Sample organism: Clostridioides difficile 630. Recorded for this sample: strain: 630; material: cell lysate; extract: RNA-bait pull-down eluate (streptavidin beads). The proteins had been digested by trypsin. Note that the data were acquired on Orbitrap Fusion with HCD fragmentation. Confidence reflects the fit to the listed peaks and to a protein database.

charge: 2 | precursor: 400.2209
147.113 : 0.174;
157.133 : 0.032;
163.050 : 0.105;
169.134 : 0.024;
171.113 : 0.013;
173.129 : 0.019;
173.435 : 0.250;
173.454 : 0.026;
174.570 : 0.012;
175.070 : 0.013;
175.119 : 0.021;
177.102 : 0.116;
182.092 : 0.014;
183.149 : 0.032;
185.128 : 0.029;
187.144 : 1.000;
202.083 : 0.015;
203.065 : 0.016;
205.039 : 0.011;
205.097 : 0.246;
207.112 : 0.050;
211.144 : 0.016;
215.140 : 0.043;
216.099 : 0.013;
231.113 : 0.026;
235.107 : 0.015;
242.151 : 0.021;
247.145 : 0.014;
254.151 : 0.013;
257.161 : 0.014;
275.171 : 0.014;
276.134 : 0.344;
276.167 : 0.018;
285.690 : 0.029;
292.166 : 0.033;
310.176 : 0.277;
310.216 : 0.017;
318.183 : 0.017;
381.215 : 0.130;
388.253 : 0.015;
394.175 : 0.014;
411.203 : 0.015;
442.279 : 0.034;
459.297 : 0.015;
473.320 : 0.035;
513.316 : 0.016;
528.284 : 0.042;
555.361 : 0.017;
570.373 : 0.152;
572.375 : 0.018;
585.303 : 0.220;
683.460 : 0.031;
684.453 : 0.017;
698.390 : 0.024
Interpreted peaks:
147.113  y1
171.113  int. LG
177.102  int. GF-CO
187.144  a2
205.097  int. GF
207.112  int. AY-CO
215.140  b2
235.107  int. AY
254.151  b3-H2O
276.134  int. GFA
292.166  y2-H2O
310.176  y2
318.183  int. LGF
381.215  y3
528.284  y4
585.303  y5
698.390  y6
Candidate sequences: {"TLGFAYK": 0.99}
Mods: none
Elemental formula: C39H58N8O10
Calculated mass: 798.4276 Da
Error: -0.4 ppm
Explained intensity: 70%
Bonds covered: 6 of 6
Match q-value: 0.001
Observed mass: 798.427 Da